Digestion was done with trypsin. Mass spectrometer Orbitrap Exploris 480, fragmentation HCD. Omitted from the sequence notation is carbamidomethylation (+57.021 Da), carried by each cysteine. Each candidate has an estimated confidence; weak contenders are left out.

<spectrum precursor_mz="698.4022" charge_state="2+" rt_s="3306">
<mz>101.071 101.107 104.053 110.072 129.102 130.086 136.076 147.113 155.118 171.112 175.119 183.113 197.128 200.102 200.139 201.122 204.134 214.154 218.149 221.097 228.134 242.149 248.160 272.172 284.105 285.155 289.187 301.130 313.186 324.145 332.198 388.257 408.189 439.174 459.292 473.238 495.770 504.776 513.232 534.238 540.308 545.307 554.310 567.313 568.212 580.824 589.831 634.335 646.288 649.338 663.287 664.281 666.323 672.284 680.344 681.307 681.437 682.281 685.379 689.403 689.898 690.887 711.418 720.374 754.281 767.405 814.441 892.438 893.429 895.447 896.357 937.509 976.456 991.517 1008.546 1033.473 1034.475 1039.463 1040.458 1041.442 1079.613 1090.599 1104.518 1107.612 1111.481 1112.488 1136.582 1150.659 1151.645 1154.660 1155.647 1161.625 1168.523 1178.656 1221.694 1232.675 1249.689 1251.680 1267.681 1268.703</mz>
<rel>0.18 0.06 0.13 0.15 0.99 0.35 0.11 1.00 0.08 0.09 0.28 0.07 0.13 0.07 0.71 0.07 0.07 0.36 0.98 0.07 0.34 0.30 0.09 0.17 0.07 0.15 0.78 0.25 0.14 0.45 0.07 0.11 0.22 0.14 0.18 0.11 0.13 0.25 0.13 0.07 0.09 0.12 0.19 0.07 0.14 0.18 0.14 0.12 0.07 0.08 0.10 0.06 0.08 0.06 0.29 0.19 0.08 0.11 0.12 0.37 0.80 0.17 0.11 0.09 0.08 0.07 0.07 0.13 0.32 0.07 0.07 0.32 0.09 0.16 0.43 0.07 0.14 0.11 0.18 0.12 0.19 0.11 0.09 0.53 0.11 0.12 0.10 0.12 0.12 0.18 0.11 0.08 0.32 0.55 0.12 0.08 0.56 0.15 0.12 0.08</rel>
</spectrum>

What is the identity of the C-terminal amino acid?
Lysine (K).

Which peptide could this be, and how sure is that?
QIALREPEAVAAK [0.99]

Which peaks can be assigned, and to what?
101.071 → a1
101.107 → immonium K
129.102 → y1-18
130.086 → y1-17
147.113 → y1
171.112 → AV internal
200.139 → y2-18
201.122 → y2-17
214.154 → a2
218.149 → y2
242.149 → b2
289.187 → y3
313.186 → b3
388.257 → y4
459.292 → y5
495.770 → b9-18^2
504.776 → b9^2
545.307 → b10-18^2
554.310 → b10^2
580.824 → b11-18^2
589.831 → b11^2
685.379 → y7
689.403 → precursor-18^2
689.898 → precursor-17^2
711.418 → b6
814.441 → y8
937.509 → b8
991.517 → b9-17
1008.546 → b9
1079.613 → a10
1090.599 → b10-17
1107.612 → b10
1150.659 → a11
1154.660 → y11
1161.625 → b11-17
1178.656 → b11
1221.694 → a12
1232.675 → b12-17
1249.689 → b12
Apparently also in the isolation window: NLGAM(ox)GDAGAITCK/2 at m/z 697.82, with b2 228.134, b3 285.155, y3 408.189, y6 649.338, y7 720.374